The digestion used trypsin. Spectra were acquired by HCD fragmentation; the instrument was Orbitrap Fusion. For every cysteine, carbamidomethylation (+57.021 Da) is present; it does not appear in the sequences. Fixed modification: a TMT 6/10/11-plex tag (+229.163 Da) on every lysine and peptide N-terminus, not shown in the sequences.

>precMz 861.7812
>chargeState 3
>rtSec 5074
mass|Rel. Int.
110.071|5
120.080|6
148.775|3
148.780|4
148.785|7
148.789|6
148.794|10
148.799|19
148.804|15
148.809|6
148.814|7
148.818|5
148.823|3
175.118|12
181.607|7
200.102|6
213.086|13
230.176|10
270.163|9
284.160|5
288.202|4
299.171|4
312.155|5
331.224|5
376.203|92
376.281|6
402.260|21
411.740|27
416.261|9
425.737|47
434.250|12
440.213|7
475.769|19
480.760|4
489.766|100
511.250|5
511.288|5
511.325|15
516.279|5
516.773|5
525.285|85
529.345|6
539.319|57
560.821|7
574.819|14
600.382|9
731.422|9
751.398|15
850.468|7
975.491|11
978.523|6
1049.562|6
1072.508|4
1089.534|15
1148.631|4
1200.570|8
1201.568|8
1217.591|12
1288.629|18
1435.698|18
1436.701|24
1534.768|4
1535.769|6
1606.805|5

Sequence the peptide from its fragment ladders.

With a charge of 3+, the precursor at m/z 861.7812 amounts to 2582.322 Da as a neutral molecule.

y series, C-terminal residue first, counted from water plus a proton (19.018):
y1 175.118: +156.100 = R
y2 288.202: +113.084 = L/I
y? 416.261: +128.059 = a mass that would fit Q, or A + G
y? 529.345: +113.084 = L/I
y? 600.382: +71.037 = A
y? 731.422: +131.040 = M
y? 975.491: +244.069 = a mass that would fit D + E, or M(+15.99) + P
y? 1089.534: +114.043 = N
y? 1217.591: +128.057 = Q
y? 1288.629: +71.038 = A
y? 1435.698: +147.069 = F
y? 1534.768: +99.070 = V
The gap from the last y ion to the whole peptide (MH+) is 1048.56, which corresponds to unidentified residues

Reading from the N-terminal end, the b series starts at a proton (1.007):
b1 331.224: +330.217 = T with the terminal +229.16
b2 402.260: +71.036 = A
b3 539.319: +137.059 = H
b5 751.398: +212.079 = a mass that would fit D + P
b6 850.468: +99.070 = V
b7 978.523: +128.055 = Q
b8 1049.562: +71.039 = A
b9 1148.631: +99.069 = V

These singly charged ions give only part of the sequence: TAH<gap 212.079>VQAVFAQN<gap 244.069>MAL<gap 128.059>LR. Any L could be I.

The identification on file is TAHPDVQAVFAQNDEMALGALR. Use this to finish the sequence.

212.079 Da is PD, whose residues add up to 212.080.
244.069 Da is DE, whose residues add up to 244.070.
128.059 Da is GA, whose residues add up to 128.059.
Peptide mass: 2582.311 Da (calculated).

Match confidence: 0.99
Peak annotations: 110.071 imm H | 120.080 imm F | 175.118 y(1) | 200.102 internal QA | 213.086 internal PD | 270.163 b(3)++ | 288.202 y(2) | 299.171 internal VQA | 312.155 internal PDV | 331.224 b(1) | 376.203 b(5)++ | 402.260 b(2) | 416.261 y(4) | 425.737 b(6)++ | 440.213 internal PDVQ | 480.760 b(7)-H2O++ | 489.766 b(7)++ | 511.250 internal PDVQA | 511.325 a(3) | 516.279 b(8)-H2O++ | 516.773 b(8)-NH3++ | 525.285 b(8)++ | 529.345 y(5) | 539.319 b(3) | 574.819 b(9)++ | 600.382 y(6) | 731.422 y(7) | 751.398 b(5) | 850.468 b(6) | 975.491 y(9) | 978.523 b(7) | 1049.562 b(8) | 1072.508 y(10)-NH3 | 1089.534 y(10) | 1148.631 b(9) | 1200.570 y(11)-NH3 | 1201.568 y(11)-NH3 M+1 | 1217.591 y(11) | 1288.629 y(12) | 1435.698 y(13) | 1436.701 y(13) M+1 | 1534.768 y(14) | 1535.769 y(14) M+1